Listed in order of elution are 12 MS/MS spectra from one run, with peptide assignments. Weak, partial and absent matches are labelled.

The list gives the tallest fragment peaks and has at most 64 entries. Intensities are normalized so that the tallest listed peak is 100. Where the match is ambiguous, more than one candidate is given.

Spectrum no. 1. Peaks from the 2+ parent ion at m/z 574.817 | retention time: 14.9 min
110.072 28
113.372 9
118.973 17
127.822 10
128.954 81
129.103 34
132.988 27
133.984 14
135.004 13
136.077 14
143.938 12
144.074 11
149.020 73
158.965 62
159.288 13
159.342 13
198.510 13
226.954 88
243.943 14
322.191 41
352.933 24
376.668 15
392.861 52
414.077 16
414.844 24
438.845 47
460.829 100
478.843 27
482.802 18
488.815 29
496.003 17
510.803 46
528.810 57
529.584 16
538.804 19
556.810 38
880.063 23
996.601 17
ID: KKYPYFFR
Confidence in the match: toss-up, 60%
Lower-ranked matches: none
Peak assignments: imm(Y) at 136.077, y(2) at 322.191

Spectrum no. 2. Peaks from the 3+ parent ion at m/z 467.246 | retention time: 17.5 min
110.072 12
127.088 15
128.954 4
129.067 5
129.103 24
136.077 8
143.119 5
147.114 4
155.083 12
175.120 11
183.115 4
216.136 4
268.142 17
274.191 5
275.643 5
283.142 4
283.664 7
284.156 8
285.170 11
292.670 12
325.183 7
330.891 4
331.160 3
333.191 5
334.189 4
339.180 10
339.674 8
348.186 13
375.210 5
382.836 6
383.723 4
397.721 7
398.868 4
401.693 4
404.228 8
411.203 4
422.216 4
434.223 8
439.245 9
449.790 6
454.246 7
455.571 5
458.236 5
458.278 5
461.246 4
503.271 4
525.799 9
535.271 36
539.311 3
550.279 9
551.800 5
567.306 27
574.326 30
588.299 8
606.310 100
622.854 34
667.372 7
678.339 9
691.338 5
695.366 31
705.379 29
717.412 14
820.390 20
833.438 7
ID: QRPGQQVATC[Carbamidomethyl]VR
Confidence in the match: near certain, 99%
Lower-ranked matches: none
Peak assignments: internal-PG-CO at 127.088, internal-PG at 155.083, y(1) at 175.120, b(2)-NH3 at 268.142, y(2) at 274.191, b(5)-NH3 2+ at 275.643, internal-PGQ at 283.142, b(5) 2+ at 284.156, b(2) at 285.170, b(6)-H2O 2+ at 339.180, b(6)-NH3 2+ at 339.674, b(6) 2+ at 348.186, b(7) 2+ at 397.721, internal-PGQQ at 411.203, b(4)-NH3 at 422.216, y(3) at 434.223, b(4) at 439.245, precursor-H2O 3+ at 461.246, y(4) at 535.271, a(5) at 539.311, b(5)-NH3 at 550.279, b(5) at 567.306, y(5)-H2O at 588.299, y(5) at 606.310, a(6) at 667.372, b(6)-NH3 at 678.339, b(6) at 695.366, y(6) at 705.379, y(7) at 833.438

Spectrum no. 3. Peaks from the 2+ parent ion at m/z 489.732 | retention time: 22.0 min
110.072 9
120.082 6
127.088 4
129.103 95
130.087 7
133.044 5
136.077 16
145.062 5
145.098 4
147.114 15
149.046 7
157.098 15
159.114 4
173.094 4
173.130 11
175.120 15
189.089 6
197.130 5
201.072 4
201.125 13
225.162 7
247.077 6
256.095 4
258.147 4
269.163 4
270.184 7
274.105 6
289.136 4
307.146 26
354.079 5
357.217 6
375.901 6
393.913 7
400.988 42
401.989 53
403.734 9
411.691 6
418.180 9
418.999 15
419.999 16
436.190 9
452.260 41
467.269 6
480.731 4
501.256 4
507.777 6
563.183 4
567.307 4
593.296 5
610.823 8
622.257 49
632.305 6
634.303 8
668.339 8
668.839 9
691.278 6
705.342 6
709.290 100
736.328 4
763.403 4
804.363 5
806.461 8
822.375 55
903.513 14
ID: GVLSGEEC[Carbamidomethyl]K
Confidence in the match: near certain, 99%
Lower-ranked matches: none
Peak assignments: a(2) at 129.103, y(1)-NH3 at 130.087, imm(C(cam)) at 133.044, internal-SG at 145.062, y(1) at 147.114, b(2) at 157.098, internal-LS-CO at 173.130, internal-LS at 201.125, internal-SGE-H2O at 256.095, internal-LSG at 258.147, b(3) at 270.184, internal-SGE at 274.105, y(2)-H2O at 289.136, y(2) at 307.146, b(4) at 357.217, y(7) 2+ at 411.691, y(3)-H2O at 418.180, y(3) at 436.190, precursor-H2O 2+ at 480.731, y(5) at 622.257, y(6)-H2O at 691.278, y(6) at 709.290, y(7)-H2O at 804.363, y(7) at 822.375

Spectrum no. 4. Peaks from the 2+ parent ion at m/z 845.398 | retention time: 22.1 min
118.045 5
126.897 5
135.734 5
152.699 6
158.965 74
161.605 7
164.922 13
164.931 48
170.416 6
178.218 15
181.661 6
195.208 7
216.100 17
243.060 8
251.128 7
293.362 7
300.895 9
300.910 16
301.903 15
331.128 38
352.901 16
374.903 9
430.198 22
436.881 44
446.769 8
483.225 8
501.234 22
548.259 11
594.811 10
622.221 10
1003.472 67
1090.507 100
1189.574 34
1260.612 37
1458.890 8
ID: SQDVAVSPQQQQC[Carbamidomethyl]SK
Confidence in the match: very likely, 90%
Lower-ranked matches: none
Peak assignments: b(2) at 216.100, b(3) at 331.128, b(4) at 430.198, b(5)-H2O at 483.225, b(5) at 501.234, y(8) at 1003.472, y(9) at 1090.507, y(10) at 1189.574, y(11) at 1260.612

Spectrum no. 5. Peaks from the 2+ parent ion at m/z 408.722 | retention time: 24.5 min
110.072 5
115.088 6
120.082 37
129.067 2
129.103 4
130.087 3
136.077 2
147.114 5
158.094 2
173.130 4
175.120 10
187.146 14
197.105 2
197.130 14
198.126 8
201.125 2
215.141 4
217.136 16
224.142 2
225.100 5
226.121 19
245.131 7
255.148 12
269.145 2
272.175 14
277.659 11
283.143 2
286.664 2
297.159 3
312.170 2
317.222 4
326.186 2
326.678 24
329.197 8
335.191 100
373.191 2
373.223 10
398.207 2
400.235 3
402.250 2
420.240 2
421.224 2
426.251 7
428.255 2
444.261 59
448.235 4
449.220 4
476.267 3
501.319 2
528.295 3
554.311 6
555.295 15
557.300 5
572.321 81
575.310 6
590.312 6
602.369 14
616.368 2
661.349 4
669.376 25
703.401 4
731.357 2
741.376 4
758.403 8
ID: FPQATPR
Confidence in the match: near certain, 99%
Lower-ranked matches: none
Peak assignments: imm(F) at 120.082, y(1)-NH3 at 158.094, y(1) at 175.120, internal-PQ-CO at 198.126, a(2) at 217.136, internal-PQ at 226.121, b(2) at 245.131, y(2)-NH3 at 255.148, y(2) at 272.175, y(5)-H2O 2+ at 277.659, y(5) 2+ at 286.664, internal-PQA at 297.159, y(6)-H2O 2+ at 326.186, y(6)-NH3 2+ at 326.678, y(6) 2+ at 335.191, b(3) at 373.191, y(3) at 373.223, internal-PQAT at 398.207, y(4)-H2O at 426.251, y(4) at 444.261, y(5)-H2O at 554.311, y(5)-NH3 at 555.295, y(5) at 572.321, y(6) at 669.376

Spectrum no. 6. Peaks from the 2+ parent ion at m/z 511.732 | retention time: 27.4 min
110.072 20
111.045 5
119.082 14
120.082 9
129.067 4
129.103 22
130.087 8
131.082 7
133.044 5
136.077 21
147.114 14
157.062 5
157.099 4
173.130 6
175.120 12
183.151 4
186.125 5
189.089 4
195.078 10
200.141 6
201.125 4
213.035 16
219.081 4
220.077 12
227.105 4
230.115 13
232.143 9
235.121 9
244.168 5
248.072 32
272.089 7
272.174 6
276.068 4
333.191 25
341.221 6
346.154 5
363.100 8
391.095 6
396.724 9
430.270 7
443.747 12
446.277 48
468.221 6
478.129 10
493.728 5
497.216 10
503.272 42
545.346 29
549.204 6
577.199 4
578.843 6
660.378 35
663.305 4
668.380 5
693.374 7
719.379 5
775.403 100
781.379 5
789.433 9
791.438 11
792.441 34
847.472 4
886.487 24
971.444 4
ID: SC[Carbamidomethyl]DDVITGR
Confidence in the match: near certain, 99%
Lower-ranked matches: none
Peak assignments: imm(C(cam)) at 133.044, y(1) at 175.120, a(2) at 220.077, y(2) at 232.143, b(2) at 248.072, internal-C[Carbamidomethyl]D at 276.068, y(3) at 333.191, b(3) at 363.100, internal-C[Carbamidomethyl]DD at 391.095, y(4) at 446.277, y(8) 2+ at 468.221, b(4) at 478.129, y(5) at 545.346, a(5) at 549.204, b(5) at 577.199, y(6) at 660.378, y(7) at 775.403

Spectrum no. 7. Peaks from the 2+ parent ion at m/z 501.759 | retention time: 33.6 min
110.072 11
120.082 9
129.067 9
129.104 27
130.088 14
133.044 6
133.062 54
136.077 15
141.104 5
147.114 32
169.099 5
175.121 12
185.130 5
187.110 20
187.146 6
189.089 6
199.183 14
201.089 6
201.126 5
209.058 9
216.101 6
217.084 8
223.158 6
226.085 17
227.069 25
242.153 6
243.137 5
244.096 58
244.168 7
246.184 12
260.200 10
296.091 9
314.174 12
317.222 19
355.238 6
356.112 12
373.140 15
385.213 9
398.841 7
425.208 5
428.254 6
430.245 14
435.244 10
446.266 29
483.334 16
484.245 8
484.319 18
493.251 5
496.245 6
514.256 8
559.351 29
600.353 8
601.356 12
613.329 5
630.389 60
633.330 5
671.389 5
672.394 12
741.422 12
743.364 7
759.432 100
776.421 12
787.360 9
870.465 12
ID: DQEALEAVK
Confidence in the match: near certain, 99%
Lower-ranked matches: none
Peak assignments: y(1)-H2O at 129.104, y(1)-NH3 at 130.088, y(1) at 147.114, internal-AL at 185.130, internal-EA at 201.089, a(2) at 216.101, b(2)-H2O at 226.085, b(2)-NH3 at 227.069, internal-LE at 243.137, b(2) at 244.096, y(2) at 246.184, internal-EAL at 314.174, y(3) at 317.222, b(3)-NH3 at 356.112, b(3) at 373.140, internal-ALEA at 385.213, y(4)-H2O at 428.254, y(8)-H2O 2+ at 435.244, y(4) at 446.266, precursor-NH3 2+ at 493.251, y(5) at 559.351, y(6) at 630.389, y(7)-H2O at 741.422, y(7) at 759.432, y(8)-NH3 at 870.465

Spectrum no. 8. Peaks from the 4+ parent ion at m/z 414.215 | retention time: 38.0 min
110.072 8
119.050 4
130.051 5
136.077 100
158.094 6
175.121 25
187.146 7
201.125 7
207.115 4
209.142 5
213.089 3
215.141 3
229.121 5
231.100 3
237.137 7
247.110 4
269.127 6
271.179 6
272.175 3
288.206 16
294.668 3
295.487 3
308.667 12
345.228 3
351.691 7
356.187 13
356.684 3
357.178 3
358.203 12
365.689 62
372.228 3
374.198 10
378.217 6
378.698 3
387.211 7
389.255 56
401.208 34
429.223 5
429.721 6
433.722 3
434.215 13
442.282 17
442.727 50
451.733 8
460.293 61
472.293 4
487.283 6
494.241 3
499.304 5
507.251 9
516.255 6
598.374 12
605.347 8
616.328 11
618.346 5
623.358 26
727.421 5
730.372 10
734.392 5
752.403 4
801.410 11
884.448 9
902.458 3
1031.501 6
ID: HVHLENATEYATLR
Confidence in the match: near certain, 99%
Lower-ranked matches: none
Peak assignments: imm(H) at 110.072, imm(Y) at 136.077, y(1)-NH3 at 158.094, y(1) at 175.121, internal-TL-CO at 187.146, a(2) at 209.142, internal-TE-H2O at 213.089, internal-TL at 215.141, internal-TE at 231.100, b(2) at 237.137, y(2)-NH3 at 271.179, y(2) at 288.206, b(5) 2+ at 308.667, b(3)-H2O at 356.187, b(6)-H2O 2+ at 356.684, b(6)-NH3 2+ at 357.178, b(6) 2+ at 365.689, y(3)-NH3 at 372.228, b(3) at 374.198, y(3) at 389.255, b(7) 2+ at 401.208, y(4)-H2O at 442.282, b(8)-H2O 2+ at 442.727, b(8) 2+ at 451.733, y(4) at 460.293, b(4) at 487.283, internal-HLEN at 494.241, b(9)-H2O 2+ at 507.251, b(9) 2+ at 516.255, y(5)-H2O at 605.347, b(5) at 616.328, y(5) at 623.358, b(6) at 730.372, y(6)-H2O at 734.392, y(6) at 752.403, b(7) at 801.410, b(8)-H2O at 884.448, b(8) at 902.458, b(9) at 1031.501

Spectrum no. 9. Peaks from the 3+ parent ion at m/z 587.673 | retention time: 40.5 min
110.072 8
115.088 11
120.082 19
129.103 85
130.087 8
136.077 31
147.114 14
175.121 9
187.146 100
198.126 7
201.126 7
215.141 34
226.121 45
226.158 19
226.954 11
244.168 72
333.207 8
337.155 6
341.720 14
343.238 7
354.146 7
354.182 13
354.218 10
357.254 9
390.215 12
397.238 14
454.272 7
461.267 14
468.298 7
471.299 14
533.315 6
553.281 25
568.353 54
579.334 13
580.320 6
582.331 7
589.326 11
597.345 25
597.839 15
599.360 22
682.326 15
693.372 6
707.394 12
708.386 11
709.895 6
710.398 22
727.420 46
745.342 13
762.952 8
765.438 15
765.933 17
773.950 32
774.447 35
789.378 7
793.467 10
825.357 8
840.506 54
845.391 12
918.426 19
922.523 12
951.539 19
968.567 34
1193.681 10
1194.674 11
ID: TLKPQPQQLQQNLPK
Confidence in the match: near certain, 99%
Lower-ranked matches: none
Peak assignments: y(1)-H2O at 129.103, y(1)-NH3 at 130.087, y(1) at 147.114, a(2) at 187.146, internal-PQ-CO at 198.126, b(2) at 215.141, internal-PQ at 226.121, y(2)-H2O at 226.158, y(2) at 244.168, b(6) 2+ at 333.207, b(3) at 343.238, internal-QPQ at 354.182, internal-KPQ at 354.218, y(3) at 357.254, b(7) 2+ at 397.238, y(4)-NH3 at 454.272, b(8) 2+ at 461.267, y(4) at 471.299, b(5) at 568.353, y(5)-NH3 at 582.331, y(10) 2+ at 597.345, y(5) at 599.360, y(12) 2+ at 709.895, y(6)-NH3 at 710.398, y(6) at 727.420, y(13)-NH3 2+ at 765.438, y(13)-NH3 2+ isotope at 765.933, y(13) 2+ at 773.950, y(13) 2+ isotope at 774.447, b(7) at 793.467, y(7) at 840.506, y(8)-NH3 at 951.539, y(8) at 968.567, y(10) at 1193.681
Likely co-fragmented peptide: FAQHGTFEYEYSQR, 3+, precursor 588.27. Ions: y(1) at 175.121, y(3) at 390.215, y(4) at 553.281, y(5) at 682.326, b(7) at 789.378, y(6) at 845.391, b(8) at 918.426

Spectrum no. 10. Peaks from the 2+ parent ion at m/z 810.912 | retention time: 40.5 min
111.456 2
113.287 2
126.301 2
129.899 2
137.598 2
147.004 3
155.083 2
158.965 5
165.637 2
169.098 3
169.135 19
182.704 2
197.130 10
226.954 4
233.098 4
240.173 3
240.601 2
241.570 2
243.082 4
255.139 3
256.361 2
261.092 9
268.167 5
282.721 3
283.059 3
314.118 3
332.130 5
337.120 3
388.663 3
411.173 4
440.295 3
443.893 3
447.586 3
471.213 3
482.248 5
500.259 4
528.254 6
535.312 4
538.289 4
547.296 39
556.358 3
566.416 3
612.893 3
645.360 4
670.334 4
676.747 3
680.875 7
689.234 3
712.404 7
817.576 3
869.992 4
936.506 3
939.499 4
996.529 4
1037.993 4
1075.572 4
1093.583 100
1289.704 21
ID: EMAPVPGTTTTTTSVK
Confidence in the match: very likely, 90%
Lower-ranked matches: none
Peak assignments: internal-PG at 155.083, internal-AP at 169.098, internal-PV-CO at 169.135, internal-PV at 197.130, a(2) at 233.098, b(2)-H2O at 243.082, b(2) at 261.092, internal-APV at 268.167, b(3)-H2O at 314.118, b(3) at 332.130, b(4)-H2O at 411.173, a(5) at 500.259, b(5) at 528.254, y(5) at 535.312, y(11)-H2O 2+ at 538.289, y(11) 2+ at 547.296, y(13) 2+ at 645.360, y(14) 2+ at 680.875, y(9) at 939.499, y(10) at 996.529, y(11)-H2O at 1075.572, y(11) at 1093.583, y(13) at 1289.704

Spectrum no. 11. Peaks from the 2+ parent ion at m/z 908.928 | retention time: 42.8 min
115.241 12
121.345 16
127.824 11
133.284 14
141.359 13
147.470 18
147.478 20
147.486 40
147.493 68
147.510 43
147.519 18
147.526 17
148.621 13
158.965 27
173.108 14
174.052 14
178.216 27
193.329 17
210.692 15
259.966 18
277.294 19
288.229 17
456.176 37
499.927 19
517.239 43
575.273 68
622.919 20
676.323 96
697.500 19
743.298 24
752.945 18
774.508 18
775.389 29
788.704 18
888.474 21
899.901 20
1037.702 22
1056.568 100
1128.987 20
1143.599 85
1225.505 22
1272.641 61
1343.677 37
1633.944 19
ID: EESGAAESPALVTPDSEK
Confidence in the match: very likely, 90%
Lower-ranked matches: none
Peak assignments: b(5)-H2O at 456.176, y(5) at 575.273, y(6) at 676.323, b(8)-H2O at 743.298, y(7) at 775.389, y(8) at 888.474, y(10) at 1056.568, y(11) at 1143.599, y(12) at 1272.641, y(13) at 1343.677

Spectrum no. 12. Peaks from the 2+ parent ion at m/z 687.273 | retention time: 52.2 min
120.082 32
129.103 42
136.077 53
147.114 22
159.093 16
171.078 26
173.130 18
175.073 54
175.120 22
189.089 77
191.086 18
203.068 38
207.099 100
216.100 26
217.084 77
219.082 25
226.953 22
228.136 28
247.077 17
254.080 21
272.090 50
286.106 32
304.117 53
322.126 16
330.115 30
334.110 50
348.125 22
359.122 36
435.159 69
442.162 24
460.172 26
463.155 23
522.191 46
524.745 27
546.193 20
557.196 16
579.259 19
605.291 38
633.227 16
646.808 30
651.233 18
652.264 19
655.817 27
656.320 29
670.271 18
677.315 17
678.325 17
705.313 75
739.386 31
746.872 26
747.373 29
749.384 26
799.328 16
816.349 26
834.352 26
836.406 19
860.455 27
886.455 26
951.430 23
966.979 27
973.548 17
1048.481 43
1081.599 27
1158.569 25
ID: DSSSTNLESMDTS
Confidence in the match: very likely, 90%
Lower-ranked matches: none
Peak assignments: a(2) at 175.073, y(2)-H2O at 189.089, b(2) at 203.068, y(2) at 207.099, b(3)-H2O at 272.090, y(3)-H2O at 304.117, y(3) at 322.126, internal-ESM-H2O at 330.115, internal-SMD at 334.110, internal-ESM at 348.125, b(4)-H2O at 359.122, y(4)-H2O at 435.159, b(5)-H2O at 460.172, internal-ESMD at 463.155, y(5)-H2O at 522.191, y(6)-H2O at 651.233, a(7) at 677.315, b(7) at 705.313, b(8)-H2O at 816.349, b(8) at 834.352

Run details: Sampled organism(s): Homo sapiens. Protease used: trypsin. MS instrument: Orbitrap Fusion Lumos.